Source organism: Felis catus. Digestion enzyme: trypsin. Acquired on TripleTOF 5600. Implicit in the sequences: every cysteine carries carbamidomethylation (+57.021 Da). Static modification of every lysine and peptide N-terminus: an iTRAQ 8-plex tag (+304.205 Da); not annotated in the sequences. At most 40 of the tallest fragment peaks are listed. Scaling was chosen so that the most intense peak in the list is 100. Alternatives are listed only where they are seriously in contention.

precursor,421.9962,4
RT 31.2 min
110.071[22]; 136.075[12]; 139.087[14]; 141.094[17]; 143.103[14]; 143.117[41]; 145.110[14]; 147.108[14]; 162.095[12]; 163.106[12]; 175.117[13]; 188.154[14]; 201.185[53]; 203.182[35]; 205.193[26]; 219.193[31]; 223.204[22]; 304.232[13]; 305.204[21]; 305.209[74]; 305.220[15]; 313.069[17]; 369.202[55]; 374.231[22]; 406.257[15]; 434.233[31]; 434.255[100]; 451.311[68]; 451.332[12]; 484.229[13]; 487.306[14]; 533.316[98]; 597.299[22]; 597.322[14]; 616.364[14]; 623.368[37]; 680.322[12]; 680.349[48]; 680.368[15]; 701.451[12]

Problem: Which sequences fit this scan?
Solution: {"EVM[+15.9949]LVGIGDK": "confident"}

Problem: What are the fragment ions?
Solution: 434.255 [b1], 533.316 [b2], 451.311 [y1], 623.368 [y3], 680.368 [b3], 406.257 [a1], 616.364 [b3-CH4SO]

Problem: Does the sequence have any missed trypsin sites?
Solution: Zero missed sites.